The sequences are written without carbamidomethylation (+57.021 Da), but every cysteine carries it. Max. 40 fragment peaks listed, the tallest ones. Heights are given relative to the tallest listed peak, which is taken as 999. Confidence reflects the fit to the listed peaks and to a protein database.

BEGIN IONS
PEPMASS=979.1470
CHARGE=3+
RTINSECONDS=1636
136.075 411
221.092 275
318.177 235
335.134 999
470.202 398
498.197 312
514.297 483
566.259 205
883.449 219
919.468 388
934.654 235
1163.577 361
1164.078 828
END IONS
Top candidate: YGNYIGGEFVAPVKGQYFENTSPVNGK
Confidence in the match: uncertain
Measured neutral mass: 2934.419 Da
Peak assignments: 136.075 -> immonium Y, 221.092 -> b2, 318.177 -> y3, 335.134 -> b3, 470.202 -> a4, 498.197 -> b4, 514.297 -> y5

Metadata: Sample conditions: material: biological traces on historical clothing; extract: SDS-PAGE single band, trypsin digest. Cleaved with trypsin. MS/MS acquired on Orbitrap Astral.